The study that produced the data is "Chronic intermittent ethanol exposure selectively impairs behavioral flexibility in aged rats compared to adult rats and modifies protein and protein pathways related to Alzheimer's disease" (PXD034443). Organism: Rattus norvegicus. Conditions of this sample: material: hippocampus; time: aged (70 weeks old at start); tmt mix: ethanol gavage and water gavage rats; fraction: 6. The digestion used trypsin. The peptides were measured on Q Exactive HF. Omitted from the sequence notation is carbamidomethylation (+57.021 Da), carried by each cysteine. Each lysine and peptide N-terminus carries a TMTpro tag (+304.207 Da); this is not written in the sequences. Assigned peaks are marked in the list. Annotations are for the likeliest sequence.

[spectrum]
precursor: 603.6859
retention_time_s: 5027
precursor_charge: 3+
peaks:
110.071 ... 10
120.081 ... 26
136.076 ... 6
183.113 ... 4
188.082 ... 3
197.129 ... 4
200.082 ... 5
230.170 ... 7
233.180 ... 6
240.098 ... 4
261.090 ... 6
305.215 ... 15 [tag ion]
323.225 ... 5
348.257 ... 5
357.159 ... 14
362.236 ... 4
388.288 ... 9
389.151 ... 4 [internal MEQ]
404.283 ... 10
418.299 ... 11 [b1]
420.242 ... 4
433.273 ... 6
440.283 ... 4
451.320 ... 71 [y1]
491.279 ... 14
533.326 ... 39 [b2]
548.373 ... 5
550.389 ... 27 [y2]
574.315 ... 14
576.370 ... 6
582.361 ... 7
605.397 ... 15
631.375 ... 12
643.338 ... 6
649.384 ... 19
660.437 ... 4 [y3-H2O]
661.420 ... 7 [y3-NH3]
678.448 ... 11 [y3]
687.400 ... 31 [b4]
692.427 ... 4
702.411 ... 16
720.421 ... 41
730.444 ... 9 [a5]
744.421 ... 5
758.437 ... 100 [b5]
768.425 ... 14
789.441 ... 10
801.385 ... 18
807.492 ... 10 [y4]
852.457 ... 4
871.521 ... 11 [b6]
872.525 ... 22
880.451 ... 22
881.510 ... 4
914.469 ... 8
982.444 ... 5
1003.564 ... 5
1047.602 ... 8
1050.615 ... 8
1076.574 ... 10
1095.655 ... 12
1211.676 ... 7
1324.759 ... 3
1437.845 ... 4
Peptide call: LDPGAIMEQVK, 99%
Modified residues: only the fixed ones
Calculated mass: 1808.0363 Da
Precursor error: -0.2 ppm
Cleavages seen: 9 of 10
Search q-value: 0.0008
Species: Rattus norvegicus